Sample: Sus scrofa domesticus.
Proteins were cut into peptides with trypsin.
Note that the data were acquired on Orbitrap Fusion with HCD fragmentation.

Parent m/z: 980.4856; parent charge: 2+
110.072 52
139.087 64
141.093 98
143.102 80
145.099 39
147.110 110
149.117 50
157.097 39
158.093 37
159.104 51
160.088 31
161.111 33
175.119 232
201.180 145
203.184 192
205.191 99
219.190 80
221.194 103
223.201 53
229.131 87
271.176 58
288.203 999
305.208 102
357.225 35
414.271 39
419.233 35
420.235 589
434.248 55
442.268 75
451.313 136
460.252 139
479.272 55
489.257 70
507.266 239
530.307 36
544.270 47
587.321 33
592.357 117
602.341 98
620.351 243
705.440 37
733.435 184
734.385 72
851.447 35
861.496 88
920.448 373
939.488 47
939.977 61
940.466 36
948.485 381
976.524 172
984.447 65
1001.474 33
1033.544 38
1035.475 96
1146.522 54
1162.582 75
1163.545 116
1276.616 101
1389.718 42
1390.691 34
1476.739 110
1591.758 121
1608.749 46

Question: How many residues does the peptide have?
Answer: Length: 14 residues.

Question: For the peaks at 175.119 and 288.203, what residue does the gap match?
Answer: The two peaks differ by 113.084; this matches leucine or isoleucine (L/I), residue mass 113.084.

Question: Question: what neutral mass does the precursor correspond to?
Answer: The neutral mass is 1958.957 Da, from (m/z − 1.00728) × 2.

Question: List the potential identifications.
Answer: {"(itraq8)-DSLLQDGEFTM(ox)DLR": 0.99}

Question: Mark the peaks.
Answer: y1-NH3 at 158.09, y1 at 175.12, y2-NH3 at 271.18, y2 at 288.20, b1 at 420.24, int(SLLQ) at 442.27, a2 at 479.27, b2-H2O at 489.26, b2 at 507.27, a3 at 592.36, b3-H2O at 602.34, b3 at 620.35, a4 at 705.44, b4 at 733.44, y6-CH4SO at 734.39, b5 at 861.50, y8-CH4SO at 920.45, prec-CH4SO^2 at 948.49, b6 at 976.52, y8 at 984.45, b7 at 1033.54, y9-CH4SO at 1035.48, b8 at 1162.58, y11-CH4SO at 1276.62, y13-CH4SO at 1476.74

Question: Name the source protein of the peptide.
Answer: Profilin (PFN1, F1RFY1), residues 159 to 172 (other genes whose proteins hold it: 2).

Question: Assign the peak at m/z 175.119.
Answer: It is y1 at m/z 175.119: the last residue (R), charge 1+.